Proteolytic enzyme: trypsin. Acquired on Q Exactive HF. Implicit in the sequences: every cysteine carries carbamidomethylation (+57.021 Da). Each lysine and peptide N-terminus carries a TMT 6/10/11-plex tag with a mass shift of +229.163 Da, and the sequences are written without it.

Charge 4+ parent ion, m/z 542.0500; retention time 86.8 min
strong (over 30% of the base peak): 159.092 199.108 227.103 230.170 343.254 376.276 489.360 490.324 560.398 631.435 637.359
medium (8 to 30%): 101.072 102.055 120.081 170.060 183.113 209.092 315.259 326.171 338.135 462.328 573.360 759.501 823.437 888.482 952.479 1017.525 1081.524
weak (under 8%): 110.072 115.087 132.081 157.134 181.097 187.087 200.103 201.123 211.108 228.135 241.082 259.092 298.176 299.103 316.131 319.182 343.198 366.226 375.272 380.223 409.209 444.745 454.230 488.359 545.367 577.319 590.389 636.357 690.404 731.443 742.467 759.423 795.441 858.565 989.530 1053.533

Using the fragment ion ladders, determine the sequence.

Converting the precursor at m/z 542.0500 (4+) to neutral mass gives 2164.171 Da.

y ladder (C-terminus first), start = water + proton (19.018):
y1 376.276: +357.258 = K(+229.16)
y2 489.360: +113.084 = L/I
y3 560.398: +71.038 = A
y4 631.435: +71.037 = A
y6 858.565: +227.130 = a gap (could be A + R, or L/I + N, or Q + V, in either order)
The last y ion falls 1306.61 short of MH+, which corresponds to a stretch that the mass alone does not identify

Here is the b series, read from the N-terminus and starting from a proton (1.007):
b1 343.254: +342.247 = L/I with the terminal +229.16
b2 490.324: +147.070 = F
b3 637.359: +147.035 = M(+15.99)
b4 823.437: +186.078 = W
b5 952.479: +129.042 = E
b6 1081.524: +129.045 = E

The complement of y 858.565 lies 226.10 from b 1081.524: a gap (could be E + P, in either order)

These singly charged ions give only part of the sequence: LFM[+15.9949]WEE(226.10 Da)(227.130 Da)AALK. Any L could be I.

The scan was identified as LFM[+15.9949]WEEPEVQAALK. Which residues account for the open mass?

The gap of 226.10 is PE, calculated 226.095.
The gap of 227.130 is VQ, calculated 227.127.
The peptide's calculated mass is 2164.164 Da.

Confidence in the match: 99%
Assigned peaks:
ion	m/z
y1	376.276
b2	490.324
internal EP	227.103
y2	489.360
immonium W	159.092
b3	637.359
cleaved tag	230.170
y3	560.398
y4	631.435
b1	343.254
internal EP-CO	199.108
immonium E	102.055
b3-CH4SO	573.360
b6	1081.524
immonium F	120.081
b4	823.437
immonium Q	101.072
internal PEV	326.171
b5-CH4SO	888.482
a2	462.328
b6-CH4SO	1017.525
b5	952.479
a1	315.259
internal EP-H2O	209.092
y5-NH3	742.467
internal PEVQ	454.230
internal VQ	228.135
a4	795.441
internal EE-H2O	241.082
y6	858.565
internal WE	316.131
a6	1053.533
internal QA	200.103
internal EE	259.092